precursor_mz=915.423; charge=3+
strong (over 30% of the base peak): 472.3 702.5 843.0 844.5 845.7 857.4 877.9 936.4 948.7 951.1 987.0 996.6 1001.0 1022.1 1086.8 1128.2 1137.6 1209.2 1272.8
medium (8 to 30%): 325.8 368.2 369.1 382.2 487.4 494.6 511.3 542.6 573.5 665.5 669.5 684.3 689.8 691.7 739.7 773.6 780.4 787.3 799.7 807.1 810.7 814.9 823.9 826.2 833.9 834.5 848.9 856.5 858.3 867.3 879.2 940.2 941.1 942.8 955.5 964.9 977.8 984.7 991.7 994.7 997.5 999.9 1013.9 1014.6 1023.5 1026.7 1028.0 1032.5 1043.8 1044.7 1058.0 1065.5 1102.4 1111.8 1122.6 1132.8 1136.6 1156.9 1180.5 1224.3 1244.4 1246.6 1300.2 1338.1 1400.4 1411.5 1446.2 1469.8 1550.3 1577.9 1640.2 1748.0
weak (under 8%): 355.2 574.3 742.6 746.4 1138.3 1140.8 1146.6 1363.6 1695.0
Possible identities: {"AEGAGTEEEGTPKENEAQ(+0.98)AAAETPEVK": "possible, 60%", "AEGAGTEEEGTPKEN(+0.98)EAQAAAETPEVK": "unlikely, 35%"}
Observed mass: 2743.247 Da
Fragment annotation for the first candidate:
- y4, 472.3
- y5, 573.5
- y6, 702.5
- y7, 773.6
- y8, 844.5
- y10, 1044.7
- y16(2+), 857.4
- y18(2+), 936.4
- y20(2+), 1065.5
- y22(2+), 1180.5
- y22(3+), 787.3
- y24(2+), 1244.4
- y25(2+), 1272.8
- b6, 487.4
- b11, 1032.5
- b19(2+), 951.1
- b21(2+), 1022.1
- b22(2+), 1086.8
- y6-H2O, 684.3
- y16-H2O, 1695.0
- b5-H2O, 368.2
- b23-H2O(2+), 1128.2

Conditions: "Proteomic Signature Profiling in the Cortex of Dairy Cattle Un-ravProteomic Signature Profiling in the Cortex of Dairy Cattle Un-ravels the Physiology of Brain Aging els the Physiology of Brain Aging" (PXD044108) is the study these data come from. Biological source: Bos taurus. Digest: trypsin. The mass spectrometer used was LTQ Orbitrap, with CID as the fragmentation method. Fragment m/z values are accurate only to about 0.5.